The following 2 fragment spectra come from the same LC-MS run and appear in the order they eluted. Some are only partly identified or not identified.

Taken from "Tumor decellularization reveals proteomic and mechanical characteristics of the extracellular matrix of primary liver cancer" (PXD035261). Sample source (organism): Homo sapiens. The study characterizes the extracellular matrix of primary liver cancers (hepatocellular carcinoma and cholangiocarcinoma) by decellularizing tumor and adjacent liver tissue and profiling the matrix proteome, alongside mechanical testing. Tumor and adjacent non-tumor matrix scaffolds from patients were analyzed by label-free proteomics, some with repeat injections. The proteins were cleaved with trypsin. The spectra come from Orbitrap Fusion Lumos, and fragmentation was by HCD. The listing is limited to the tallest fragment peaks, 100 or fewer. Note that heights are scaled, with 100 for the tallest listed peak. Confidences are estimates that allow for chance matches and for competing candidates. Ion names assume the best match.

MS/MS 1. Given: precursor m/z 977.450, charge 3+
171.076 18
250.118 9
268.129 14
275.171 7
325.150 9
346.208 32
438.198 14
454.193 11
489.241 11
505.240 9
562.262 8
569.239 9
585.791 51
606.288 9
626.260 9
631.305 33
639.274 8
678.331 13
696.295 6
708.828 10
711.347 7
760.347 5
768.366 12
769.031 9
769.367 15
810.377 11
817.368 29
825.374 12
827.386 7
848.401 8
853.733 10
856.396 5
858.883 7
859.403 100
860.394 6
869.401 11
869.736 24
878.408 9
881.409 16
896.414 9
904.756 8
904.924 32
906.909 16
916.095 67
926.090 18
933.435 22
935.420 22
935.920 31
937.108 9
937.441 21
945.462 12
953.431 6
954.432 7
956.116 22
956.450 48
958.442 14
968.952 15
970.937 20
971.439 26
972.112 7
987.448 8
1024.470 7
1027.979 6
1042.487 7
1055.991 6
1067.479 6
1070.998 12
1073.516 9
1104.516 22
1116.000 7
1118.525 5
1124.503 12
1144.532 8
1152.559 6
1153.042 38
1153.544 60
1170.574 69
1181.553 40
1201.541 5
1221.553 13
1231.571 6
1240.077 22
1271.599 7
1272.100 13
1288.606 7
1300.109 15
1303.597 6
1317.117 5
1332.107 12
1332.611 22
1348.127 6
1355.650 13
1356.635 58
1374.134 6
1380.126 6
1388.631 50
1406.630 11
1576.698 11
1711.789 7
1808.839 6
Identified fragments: 250.12 = b3-18, 268.13 = b3, 325.15 = b4, 438.20 = b5, 489.24 = y5, 569.24 = b6, 626.26 = b7, 708.83 = y15^2, 906.91 = y19^2, 926.09 = y30^3, 935.42 = y20^2, 935.92 = y20^2 isotope, 958.44 = y31^3, 970.94 = y21^2, 971.44 = p-18^3, 987.45 = y11, 1055.99 = y23^2, 1104.52 = y24^2, 1118.53 = b13, 1144.53 = y25-17^2, 1153.04 = y25^2, 1153.54 = y25^2 isotope, 1181.55 = y26^2, 1221.55 = b27^2, 1303.60 = y28^2, 1332.11 = y29^2, 1332.61 = y29^2 isotope, 1380.13 = y30-17^2, 1388.63 = y30^2
Rank 1: GPP[Oxidation]GP[Oxidation]MGPPGLAGPP[Oxidation]GESGREGAP[Oxidation]GAEGSP[Oxidation]GR
Probability correct: 0.25
Runners-up: GPP[Oxidation]GPM[Oxidation]GPPGLAGPP[Oxidation]GESGREGAP[Oxidation]GAEGSP[Oxidation]GR - 0.10
Positional isomers that this scan does not fully resolve.
Neutral mass: 2929.328 Da

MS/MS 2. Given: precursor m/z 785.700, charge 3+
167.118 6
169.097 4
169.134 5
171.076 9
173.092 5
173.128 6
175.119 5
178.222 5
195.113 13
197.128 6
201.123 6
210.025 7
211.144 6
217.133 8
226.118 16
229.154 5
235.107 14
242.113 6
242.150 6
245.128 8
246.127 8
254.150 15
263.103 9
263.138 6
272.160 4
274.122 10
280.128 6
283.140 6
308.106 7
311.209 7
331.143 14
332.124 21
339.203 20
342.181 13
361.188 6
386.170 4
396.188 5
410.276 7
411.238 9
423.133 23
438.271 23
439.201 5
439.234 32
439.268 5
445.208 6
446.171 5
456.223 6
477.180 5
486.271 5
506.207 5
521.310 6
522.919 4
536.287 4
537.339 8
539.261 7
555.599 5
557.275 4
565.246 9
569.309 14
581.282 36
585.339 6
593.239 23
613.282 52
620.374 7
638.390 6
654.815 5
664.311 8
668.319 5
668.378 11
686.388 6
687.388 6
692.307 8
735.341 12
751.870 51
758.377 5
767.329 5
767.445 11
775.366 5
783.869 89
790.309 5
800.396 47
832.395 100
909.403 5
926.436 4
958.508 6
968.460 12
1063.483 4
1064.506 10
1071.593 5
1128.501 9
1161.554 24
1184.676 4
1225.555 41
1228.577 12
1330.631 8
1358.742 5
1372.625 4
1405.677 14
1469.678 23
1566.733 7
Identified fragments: 175.12 = y1, 235.11 = a2, 254.15 = int(GVP), 263.10 = b2, 331.14 = int(C[Carbamidomethyl]LG), 339.20 = int(PIQ), 342.18 = int(PPF), 423.13 = b3, 439.23 = int(PPPF), 536.29 = int(PPPFP), 565.25 = a5, 581.28 = y11-64^2, 593.24 = b5, 613.28 = y11^2, 664.31 = a6, 692.31 = b6, 735.34 = y13^2, 751.87 = y14-64^2, 783.87 = y14^2, 790.31 = y7, 800.40 = y15-64^2, 832.40 = y15^2, 1064.51 = y10-64, 1128.50 = y10, 1161.55 = y11-64, 1225.56 = y11, 1372.63 = y12, 1405.68 = y13-64, 1469.68 = y13, 1566.73 = y14
Rank 1: DFC[Carbamidomethyl]LGVPPPFPPIQGC[Carbamidomethyl]M[Oxidation]HGGR
Probability correct: 0.98
Modified residues: carbamidomethylation on C3, carbamidomethylation on C16 and oxidation on M17
Intensity explained: 60%
Neutral mass: 2354.078 Da
Order taken from the database: D1-F2, L4-G5, P12-Q14, G15-G20